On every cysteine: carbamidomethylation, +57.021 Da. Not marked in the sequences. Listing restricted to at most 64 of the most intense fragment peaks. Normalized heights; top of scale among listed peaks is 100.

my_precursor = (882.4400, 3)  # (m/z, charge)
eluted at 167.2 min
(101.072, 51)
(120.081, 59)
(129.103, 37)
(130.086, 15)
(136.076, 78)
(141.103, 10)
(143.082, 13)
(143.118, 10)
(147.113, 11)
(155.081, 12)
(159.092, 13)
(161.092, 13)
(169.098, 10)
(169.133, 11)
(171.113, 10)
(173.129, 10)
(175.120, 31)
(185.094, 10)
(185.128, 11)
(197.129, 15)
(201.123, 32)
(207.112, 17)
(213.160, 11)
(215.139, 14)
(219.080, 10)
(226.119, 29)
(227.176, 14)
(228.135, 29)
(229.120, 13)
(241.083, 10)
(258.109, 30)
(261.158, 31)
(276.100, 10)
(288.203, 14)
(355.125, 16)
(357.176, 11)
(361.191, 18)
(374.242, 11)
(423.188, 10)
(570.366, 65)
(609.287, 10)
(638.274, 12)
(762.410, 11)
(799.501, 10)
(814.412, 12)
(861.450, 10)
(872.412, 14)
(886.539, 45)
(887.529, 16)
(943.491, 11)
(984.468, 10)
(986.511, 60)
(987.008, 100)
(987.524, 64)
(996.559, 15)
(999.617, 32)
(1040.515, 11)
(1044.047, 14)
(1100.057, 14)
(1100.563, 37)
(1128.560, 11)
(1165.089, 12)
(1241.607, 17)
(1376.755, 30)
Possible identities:
* TSQEN(deam)ISFETMYDVLSTKPVLNK	95%
Modified residues: deamidation on N5; Chemical formula: C116H185N27O41S; Source protein: Acid ceramidase (ASAH1, Q13510); Location: 344-366
Identified fragments: 987.008 is y17²⁺ M+1, 136.076 is Y immonium, 570.366 is y5, 986.511 is y17²⁺, 120.081 is F immonium, 101.072 is Q immonium, 886.539 is y8, 1100.563 is y19²⁺, 129.103 is y1-H2O, 999.617 is y9, 261.158 is y2, 1376.755 is y12, 1241.607 is b22-NH3²⁺, 130.086 is y1-NH3, 161.092 is a2, 1165.089 is y20²⁺, 374.242 is y3, 147.113 is y1, 799.501 is y7

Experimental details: Source species: Homo sapiens. Sample details: material: prostate tissue, formalin-fixed paraffin-embedded; method: Super-SILAC spike-in standard, SAX fractionation, Q Exactive; extract: whole cell protein extract, FASP digest. Digestion protease: trypsin. Fragmentation | HCD.